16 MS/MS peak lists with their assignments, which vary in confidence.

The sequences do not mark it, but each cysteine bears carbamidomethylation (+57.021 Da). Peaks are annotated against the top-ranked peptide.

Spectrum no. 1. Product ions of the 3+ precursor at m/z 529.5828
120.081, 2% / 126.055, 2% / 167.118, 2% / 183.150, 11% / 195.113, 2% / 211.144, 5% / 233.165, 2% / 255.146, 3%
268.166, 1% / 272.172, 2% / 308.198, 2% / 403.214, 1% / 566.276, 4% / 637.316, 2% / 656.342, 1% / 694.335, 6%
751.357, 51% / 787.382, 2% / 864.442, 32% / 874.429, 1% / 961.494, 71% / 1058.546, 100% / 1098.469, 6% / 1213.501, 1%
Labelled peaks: nothing assigned
Sequence: no reliable match

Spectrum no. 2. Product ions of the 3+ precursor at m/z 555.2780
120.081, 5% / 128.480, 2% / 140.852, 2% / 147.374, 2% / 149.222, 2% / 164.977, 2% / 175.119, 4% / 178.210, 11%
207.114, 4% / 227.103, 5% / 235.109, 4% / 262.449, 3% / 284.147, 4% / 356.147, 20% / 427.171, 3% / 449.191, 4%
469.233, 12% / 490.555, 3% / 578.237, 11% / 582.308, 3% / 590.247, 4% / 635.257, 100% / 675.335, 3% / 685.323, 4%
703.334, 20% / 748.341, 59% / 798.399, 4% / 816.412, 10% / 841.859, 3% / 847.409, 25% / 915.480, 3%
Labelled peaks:
mz,ion
120.081,F immonium
175.119,y1
207.114,a2
227.103,internal PE
235.109,b2
356.147,internal PEE
449.191,y3
578.237,y4
590.247,b5
635.257,y5
675.335,a6
685.323,b6-H2O
703.334,b6
748.341,y6
798.399,b7-H2O
816.412,b7
847.409,y7
915.480,b8
Sequence: FSPEELIVLGECNR with an M+1 precursor (high)
Bonds covered: 9 of 13

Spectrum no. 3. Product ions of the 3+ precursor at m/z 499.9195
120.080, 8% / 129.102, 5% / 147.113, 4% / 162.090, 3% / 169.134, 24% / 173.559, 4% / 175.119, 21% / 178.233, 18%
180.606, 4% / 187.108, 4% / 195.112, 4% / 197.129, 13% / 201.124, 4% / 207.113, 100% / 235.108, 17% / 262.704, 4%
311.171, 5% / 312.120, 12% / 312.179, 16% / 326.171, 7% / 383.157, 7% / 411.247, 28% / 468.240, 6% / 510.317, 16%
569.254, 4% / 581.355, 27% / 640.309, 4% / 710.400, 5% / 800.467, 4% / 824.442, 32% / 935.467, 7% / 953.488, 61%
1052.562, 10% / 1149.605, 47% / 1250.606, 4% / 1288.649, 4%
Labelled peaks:
mz,ion
120.080,F immonium
169.134,internal PV-CO
175.119,y1
197.129,internal PV
207.113,a2
235.108,b2
311.171,internal NPV
312.179,y2
326.171,internal PVE
411.247,y3
468.240,y8-H2O++
510.317,y4
581.355,y5
710.400,y6
824.442,y7
935.467,y8-H2O
953.488,y8
1052.562,y9
1149.605,y10
Sequence: SFNPVENEAVVHR (high)
Precursor mass error: -0.3 ppm; Bonds covered: 11 of 12

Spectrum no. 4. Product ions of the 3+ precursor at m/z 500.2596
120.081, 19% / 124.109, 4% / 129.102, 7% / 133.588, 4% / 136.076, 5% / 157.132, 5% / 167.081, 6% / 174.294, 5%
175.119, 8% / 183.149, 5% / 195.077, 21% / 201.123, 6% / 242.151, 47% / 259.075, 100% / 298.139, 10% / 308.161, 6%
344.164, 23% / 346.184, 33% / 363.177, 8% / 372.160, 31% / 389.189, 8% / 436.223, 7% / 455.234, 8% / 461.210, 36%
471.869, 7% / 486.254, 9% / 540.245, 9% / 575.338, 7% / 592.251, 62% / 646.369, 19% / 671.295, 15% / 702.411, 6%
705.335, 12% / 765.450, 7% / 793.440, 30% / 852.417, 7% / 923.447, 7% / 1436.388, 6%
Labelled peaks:
mz,ion
120.081,F immonium
175.119,y1
308.161,b3-NH3
344.164,y6-H2O++
346.184,y3
363.177,internal PQH
461.210,y4
575.338,b5
592.251,y5
646.369,b6
705.335,y6
793.440,b7
852.417,y7
923.447,y8
Sequence: VPQHIAFIMDGNR with an M+1 precursor (high)
Bonds covered: 7 of 12

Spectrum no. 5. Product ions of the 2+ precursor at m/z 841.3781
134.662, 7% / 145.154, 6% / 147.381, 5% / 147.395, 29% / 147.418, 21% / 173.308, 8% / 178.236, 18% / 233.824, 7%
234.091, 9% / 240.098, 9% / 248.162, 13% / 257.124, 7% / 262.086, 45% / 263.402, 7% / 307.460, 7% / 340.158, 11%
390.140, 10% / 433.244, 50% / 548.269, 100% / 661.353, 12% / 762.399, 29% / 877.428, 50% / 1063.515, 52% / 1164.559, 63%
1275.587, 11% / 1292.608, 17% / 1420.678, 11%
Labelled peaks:
mz,ion
234.091,a2
248.162,y2
257.124,internal QQ
262.086,b2
390.140,b3
433.244,y4
548.269,y5
661.353,y6
762.399,y7
877.428,y8
1063.515,y9
1164.559,y10
1275.587,y11-NH3
1292.608,y11
1420.678,y12
Sequence: TCQQTWDTLN[Deamidated]NATK (fairly high)
Precursor mass error: +0.2 ppm; Bonds covered: 10 of 13

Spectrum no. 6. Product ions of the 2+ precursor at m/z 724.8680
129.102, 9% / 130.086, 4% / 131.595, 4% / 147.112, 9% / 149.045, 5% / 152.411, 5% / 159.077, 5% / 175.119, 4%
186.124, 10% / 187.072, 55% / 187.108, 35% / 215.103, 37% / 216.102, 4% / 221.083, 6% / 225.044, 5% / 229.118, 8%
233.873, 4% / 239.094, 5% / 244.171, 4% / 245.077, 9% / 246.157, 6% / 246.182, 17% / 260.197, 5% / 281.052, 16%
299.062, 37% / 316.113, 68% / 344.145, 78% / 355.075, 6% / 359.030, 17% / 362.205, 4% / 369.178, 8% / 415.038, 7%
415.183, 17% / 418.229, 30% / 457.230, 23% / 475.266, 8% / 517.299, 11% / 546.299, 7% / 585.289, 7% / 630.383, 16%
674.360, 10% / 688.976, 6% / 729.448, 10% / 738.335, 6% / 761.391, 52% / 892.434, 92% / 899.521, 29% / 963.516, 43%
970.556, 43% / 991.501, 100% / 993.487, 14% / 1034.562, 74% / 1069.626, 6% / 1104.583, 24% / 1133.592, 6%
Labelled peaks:
mz,ion
129.102,y1-H2O
130.086,y1-NH3
147.112,y1
159.077,a2
187.072,b2
246.182,y2
316.113,b3
344.145,internal N[Deamidated]EV
415.183,b4
418.229,y4
517.299,y5
630.383,y6
729.448,y7
899.521,y9-CH4SO
963.516,y9
970.556,y10-CH4SO
1034.562,y10
1069.626,y11-CH4SO
Sequence: AN[Deamidated]EVASM[Oxidation]VLVGDVK (high)
Precursor mass error: -1.0 ppm; Bonds covered: 10 of 13

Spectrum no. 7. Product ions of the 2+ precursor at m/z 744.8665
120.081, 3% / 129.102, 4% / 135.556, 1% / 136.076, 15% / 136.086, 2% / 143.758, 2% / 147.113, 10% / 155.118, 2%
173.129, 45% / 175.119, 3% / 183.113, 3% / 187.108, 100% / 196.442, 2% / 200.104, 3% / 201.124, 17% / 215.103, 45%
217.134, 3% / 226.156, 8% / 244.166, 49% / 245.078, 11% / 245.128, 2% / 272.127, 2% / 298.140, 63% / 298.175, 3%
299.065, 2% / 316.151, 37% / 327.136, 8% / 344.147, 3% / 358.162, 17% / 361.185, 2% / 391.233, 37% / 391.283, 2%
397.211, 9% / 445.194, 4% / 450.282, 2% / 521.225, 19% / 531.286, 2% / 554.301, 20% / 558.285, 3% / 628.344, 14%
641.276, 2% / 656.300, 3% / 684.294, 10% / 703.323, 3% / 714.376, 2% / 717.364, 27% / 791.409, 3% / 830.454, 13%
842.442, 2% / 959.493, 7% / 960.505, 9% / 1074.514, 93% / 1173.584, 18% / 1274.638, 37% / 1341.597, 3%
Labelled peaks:
mz,ion
120.081,F immonium
129.102,y1-H2O
136.076,Y immonium
147.113,y1
173.129,internal VT-CO
183.113,internal VT-H2O
187.108,a2
201.124,internal VT
215.103,b2
217.134,internal FP-CO
226.156,y2-H2O
244.166,y2
245.078,internal DE
245.128,internal FP
298.140,b3-H2O
316.151,b3
327.136,internal YY
344.147,internal VDE
358.162,internal DEI
391.233,y3
397.211,b4-H2O
445.194,internal TVDE
521.225,internal DEIY
554.301,y4
641.276,b6-H2O
717.364,y5
830.454,y6
959.493,y7
1074.514,y8
1173.584,y9
1274.638,y10
Sequence: DVTVDEIYYFPK (high)
Precursor mass error: +0.0 ppm; Bonds covered: 10 of 11

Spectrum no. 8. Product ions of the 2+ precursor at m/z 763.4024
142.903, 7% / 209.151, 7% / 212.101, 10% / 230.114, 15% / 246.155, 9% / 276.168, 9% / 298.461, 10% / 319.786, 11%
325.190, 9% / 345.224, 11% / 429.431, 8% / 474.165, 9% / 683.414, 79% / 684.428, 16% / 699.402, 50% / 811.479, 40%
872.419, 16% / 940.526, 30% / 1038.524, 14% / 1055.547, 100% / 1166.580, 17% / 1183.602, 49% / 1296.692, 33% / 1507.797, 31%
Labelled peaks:
mz,ion
212.101,b2-H2O
230.114,b2
246.155,y2
325.190,b3-H2O
345.224,y3
683.414,y6
811.479,y7
940.526,y8
1038.524,y9-NH3
1055.547,y9
1166.580,y10-NH3
1183.602,y10
1296.692,y11
Sequence: QTLQN[Deamidated]EQPLQVAR (high)
Precursor mass error: +0.4 ppm; Bonds covered: 8 of 12

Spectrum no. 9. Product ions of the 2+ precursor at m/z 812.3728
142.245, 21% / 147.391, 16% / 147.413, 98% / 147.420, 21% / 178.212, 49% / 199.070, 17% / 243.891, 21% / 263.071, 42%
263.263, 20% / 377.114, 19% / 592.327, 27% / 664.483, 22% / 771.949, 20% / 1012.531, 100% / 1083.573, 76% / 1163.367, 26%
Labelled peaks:
mz,ion
263.071,b2
377.114,b3
592.327,y5
1012.531,y9
1083.573,y10
Sequence: M[Oxidation]DNYASFSVSETKK with an M+1 precursor (fairly high)
Bonds covered: 5 of 13

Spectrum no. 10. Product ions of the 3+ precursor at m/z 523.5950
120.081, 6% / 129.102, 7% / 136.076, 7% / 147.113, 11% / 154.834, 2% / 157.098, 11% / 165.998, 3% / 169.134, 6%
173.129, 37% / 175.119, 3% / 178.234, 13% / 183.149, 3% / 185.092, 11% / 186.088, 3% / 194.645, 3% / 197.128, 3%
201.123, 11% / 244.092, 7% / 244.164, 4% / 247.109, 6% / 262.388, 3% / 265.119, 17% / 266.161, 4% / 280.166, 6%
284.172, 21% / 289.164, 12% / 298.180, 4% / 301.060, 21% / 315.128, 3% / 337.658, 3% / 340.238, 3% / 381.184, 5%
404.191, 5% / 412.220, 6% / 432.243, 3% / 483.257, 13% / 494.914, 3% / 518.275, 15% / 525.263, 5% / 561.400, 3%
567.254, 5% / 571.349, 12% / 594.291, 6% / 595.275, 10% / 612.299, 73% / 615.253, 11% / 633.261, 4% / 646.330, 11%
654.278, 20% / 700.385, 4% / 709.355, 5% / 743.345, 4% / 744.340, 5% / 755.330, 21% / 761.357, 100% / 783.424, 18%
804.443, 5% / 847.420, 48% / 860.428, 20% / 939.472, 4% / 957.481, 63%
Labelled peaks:
mz,ion
120.081,F immonium
129.102,y1-H2O
147.113,y1
157.098,a2
169.134,internal PV-CO
185.092,b2
186.088,internal NA
197.128,internal PV
244.092,internal N[Deamidated]Q
266.161,y2-H2O
280.166,b3-H2O
284.172,y2
298.180,b3
315.128,internal NAE
381.184,y6++
412.220,b4
483.257,b5
518.275,y4
594.291,b6-H2O
595.275,b6-NH3
612.299,b6
646.330,y5
709.355,b7
743.345,y6-H2O
744.340,y6-NH3
761.357,y6
860.428,y7
939.472,y8-H2O
957.481,y8
Sequence: SPLNAEPVN[Deamidated]QSFHK (fairly high)
Precursor mass error: +0.1 ppm; Bonds covered: 11 of 13

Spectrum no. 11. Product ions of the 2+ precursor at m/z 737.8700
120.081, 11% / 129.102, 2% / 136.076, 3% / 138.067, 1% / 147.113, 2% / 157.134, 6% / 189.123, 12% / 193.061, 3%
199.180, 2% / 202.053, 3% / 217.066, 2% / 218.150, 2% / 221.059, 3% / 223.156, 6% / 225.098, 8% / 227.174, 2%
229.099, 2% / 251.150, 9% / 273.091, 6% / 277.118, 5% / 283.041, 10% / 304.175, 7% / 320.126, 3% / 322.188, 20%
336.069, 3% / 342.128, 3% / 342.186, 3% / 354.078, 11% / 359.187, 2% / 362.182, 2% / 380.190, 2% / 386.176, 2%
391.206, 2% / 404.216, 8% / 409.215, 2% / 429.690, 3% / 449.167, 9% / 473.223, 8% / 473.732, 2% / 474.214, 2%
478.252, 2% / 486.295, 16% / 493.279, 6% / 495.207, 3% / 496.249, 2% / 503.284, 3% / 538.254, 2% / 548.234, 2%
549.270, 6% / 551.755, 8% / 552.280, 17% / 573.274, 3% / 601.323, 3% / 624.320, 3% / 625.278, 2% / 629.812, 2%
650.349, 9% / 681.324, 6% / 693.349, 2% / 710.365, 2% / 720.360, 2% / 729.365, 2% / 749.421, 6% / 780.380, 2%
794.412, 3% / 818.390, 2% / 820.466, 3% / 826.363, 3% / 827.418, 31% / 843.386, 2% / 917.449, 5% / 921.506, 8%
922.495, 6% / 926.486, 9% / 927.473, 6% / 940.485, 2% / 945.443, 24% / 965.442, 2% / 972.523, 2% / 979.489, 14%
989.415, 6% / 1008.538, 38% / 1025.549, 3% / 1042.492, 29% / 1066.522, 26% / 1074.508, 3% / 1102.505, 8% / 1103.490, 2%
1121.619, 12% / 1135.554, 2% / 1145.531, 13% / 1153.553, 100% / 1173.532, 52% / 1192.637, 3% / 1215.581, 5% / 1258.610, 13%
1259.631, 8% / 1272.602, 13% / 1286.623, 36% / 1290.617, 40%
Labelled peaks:
mz,ion
157.134,a2
189.123,y2
199.180,internal LI-CO
223.156,internal LH-CO
225.098,internal HS
227.174,internal LI
229.099,internal PM
251.150,internal LH
304.175,b3-H2O
322.188,b3
342.186,internal PML
391.206,b4-H2O
409.215,b4
473.223,b9++
496.249,b5
681.324,b7
693.349,y13-H2O++
729.365,precursor-NH3++
794.412,b8
917.449,a9
945.443,b9
979.489,y9
1042.492,b10
1066.522,y10
1135.554,y11-H2O
1145.531,a11
1153.553,y11
1173.532,b11
1272.602,y12-H2O
1286.623,b12
1290.617,y12
Sequence: ALHSSGQLEPMLIG plus a sodium ion in place of a proton (+21.982 Da), site not determined (fairly high)

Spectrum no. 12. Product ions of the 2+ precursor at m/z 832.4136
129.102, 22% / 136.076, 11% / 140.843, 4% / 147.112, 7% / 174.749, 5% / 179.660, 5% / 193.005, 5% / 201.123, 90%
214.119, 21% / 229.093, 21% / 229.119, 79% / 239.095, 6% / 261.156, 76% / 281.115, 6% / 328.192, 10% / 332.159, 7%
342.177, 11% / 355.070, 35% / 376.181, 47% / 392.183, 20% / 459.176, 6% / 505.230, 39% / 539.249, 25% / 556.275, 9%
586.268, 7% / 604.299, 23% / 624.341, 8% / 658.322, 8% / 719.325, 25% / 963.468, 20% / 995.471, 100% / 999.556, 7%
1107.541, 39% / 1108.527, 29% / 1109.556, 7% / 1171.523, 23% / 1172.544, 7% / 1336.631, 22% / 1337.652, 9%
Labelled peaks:
mz,ion
129.102,y1-H2O
136.076,Y immonium
147.112,y1
201.123,a2
214.119,internal VN
229.093,internal NN
229.119,b2
261.156,y2
328.192,b3
342.177,internal NNI
376.181,y3
392.183,internal YLD
459.176,internal DVEN[Deamidated]
505.230,y4
539.249,b5-NH3
556.275,b5
604.299,y5
719.325,y6
995.471,y8
1336.631,y11
Sequence: DLVNNIYLDVEN[Deamidated]NK (fairly high); or DLVNNIYLDVENN[Deamidated]K (very low)
The site of the modification is ambiguous.
Precursor mass error: +1.5 ppm; Bonds covered: 10 of 13

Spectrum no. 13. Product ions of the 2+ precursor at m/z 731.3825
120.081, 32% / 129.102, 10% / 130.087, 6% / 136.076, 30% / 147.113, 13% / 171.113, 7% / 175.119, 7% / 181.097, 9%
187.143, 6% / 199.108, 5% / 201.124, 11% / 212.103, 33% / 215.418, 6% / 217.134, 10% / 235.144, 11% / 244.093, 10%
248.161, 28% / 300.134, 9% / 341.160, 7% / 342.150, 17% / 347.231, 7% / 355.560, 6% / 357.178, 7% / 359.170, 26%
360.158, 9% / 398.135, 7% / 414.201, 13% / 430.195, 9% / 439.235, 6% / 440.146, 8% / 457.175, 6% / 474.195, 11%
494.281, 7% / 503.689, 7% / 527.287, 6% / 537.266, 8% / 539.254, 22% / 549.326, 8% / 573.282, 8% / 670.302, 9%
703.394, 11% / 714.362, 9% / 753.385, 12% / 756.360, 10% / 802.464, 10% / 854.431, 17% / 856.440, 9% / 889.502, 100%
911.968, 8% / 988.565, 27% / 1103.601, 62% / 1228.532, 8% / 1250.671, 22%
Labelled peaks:
mz,ion
120.081,F immonium
129.102,y1-H2O
130.087,y1-NH3
147.113,y1
201.124,internal VT
212.103,b2
244.093,internal QN[Deamidated]
248.161,y2
341.160,b3-H2O
342.150,b3-NH3
347.231,y3
357.178,internal QN[Deamidated]L
359.170,b3
360.158,internal PFD
430.195,internal SVQN[Deamidated]
457.175,b4-NH3
474.195,b4
703.394,y6
802.464,y7
889.502,y8
988.565,y9
1103.601,y10
1250.671,y11
Sequence: NPFDVSVQN[Deamidated]LVTK (medium); or NPFDVSVQ[Deamidated]NLVTK (very low)
The site of the modification is ambiguous.

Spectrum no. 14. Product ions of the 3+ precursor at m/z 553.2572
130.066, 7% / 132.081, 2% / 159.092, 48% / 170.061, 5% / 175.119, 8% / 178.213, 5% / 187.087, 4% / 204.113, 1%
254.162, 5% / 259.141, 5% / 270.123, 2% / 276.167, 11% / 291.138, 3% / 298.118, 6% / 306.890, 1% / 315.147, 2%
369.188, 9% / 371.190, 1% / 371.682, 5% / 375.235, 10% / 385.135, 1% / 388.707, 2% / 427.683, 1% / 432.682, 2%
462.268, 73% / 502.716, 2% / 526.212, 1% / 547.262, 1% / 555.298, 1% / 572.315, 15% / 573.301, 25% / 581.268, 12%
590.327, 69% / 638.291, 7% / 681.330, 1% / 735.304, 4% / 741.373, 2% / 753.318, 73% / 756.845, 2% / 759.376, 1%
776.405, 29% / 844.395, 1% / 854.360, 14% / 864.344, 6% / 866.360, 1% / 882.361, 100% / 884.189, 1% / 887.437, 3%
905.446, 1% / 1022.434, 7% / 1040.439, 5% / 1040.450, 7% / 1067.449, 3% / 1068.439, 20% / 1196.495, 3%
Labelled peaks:
mz,ion
159.092,W immonium
175.119,y1
254.162,b2
259.141,y2-NH3
276.167,y2
291.138,b5++
315.147,internal WQ
369.188,b3
375.235,y3
385.135,internal DPDG
388.707,y6++
432.682,b8-H2O++
462.268,y4
526.212,b9-NH3++
572.315,y5-H2O
573.301,y5-NH3
581.268,b5
590.327,y5
638.291,b6
735.304,b7-H2O
753.318,b7
759.376,y6-NH3
776.405,y6
854.360,a8
864.344,b8-H2O
882.361,b8
887.437,y7-H2O
905.446,y7
1040.450,a9
1068.439,b9
1196.495,b10
Sequence: PRDPDGDEWQSVTR (high)
Precursor mass error: +0.3 ppm; Bonds covered: 11 of 13

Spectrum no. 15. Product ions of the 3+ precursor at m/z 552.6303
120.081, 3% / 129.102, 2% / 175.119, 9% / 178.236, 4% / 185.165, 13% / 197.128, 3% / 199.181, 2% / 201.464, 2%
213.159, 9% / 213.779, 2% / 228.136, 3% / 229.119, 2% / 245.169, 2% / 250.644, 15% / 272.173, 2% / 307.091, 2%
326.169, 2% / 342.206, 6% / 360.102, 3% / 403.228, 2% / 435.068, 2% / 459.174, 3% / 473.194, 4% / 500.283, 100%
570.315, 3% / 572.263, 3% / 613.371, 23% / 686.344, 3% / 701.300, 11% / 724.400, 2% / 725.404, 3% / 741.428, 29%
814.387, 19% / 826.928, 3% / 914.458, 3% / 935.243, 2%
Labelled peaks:
mz,ion
175.119,y1
185.165,a2
197.128,internal PV
213.159,b2
228.136,internal VQ
229.119,internal VE
250.644,y4++
326.169,internal PVE
342.206,b3
360.102,internal DDE
403.228,y3
459.174,internal DDEV
500.283,y4
570.315,b5
613.371,y5
724.400,y6-NH3
725.404,y6-NH3 13C
741.428,y6
814.387,b7
Sequence: IVEIDDEVQIPVER with an M+2 precursor (high)
Bonds covered: 9 of 13

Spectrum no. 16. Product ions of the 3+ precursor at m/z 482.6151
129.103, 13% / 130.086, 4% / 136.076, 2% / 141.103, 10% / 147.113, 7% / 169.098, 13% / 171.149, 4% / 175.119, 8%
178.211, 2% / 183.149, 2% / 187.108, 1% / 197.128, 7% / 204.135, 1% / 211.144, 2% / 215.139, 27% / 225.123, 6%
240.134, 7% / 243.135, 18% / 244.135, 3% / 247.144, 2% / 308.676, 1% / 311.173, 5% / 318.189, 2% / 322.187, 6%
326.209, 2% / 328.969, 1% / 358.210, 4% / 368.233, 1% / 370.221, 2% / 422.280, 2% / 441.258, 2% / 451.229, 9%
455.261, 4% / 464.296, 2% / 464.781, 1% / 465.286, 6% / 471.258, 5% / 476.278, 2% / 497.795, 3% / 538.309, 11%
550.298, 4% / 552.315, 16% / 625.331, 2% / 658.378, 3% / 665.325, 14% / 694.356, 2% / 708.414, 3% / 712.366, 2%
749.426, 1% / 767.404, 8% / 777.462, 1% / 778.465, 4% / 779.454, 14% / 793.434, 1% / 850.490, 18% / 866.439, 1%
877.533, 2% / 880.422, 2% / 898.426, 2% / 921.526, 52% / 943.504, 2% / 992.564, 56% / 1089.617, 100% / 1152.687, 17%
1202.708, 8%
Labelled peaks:
mz,ion
129.103,y1-H2O
130.086,y1-NH3
141.103,internal PA-CO
147.113,y1
169.098,internal PA
183.149,internal LP-CO
187.108,y2-NH3
204.135,y2
211.144,internal LP
215.139,a2
225.123,b2-H2O
240.134,internal PAA
243.135,b2
311.173,internal PAAA
358.210,y4
370.221,internal AAAR
455.261,y5
476.278,precursor-H2O+++
538.309,internal PAAAAR
552.315,y6
708.414,y7
779.454,y8
850.490,y9
921.526,y10
992.564,y11
1089.617,y12
1202.708,y13
Sequence: ELLPAAAARPPPGGK with an M+1 precursor (high)
Bonds covered: 12 of 14

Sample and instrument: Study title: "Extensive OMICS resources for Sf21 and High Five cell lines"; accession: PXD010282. Species listed for the study: Spodoptera frugiperda and Trichoplusia ni. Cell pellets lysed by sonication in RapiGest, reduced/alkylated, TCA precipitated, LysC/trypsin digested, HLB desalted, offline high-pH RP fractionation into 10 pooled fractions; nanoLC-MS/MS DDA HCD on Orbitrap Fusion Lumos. The protease used was trypsin. Note that fragments of known charge are reported as if singly charged.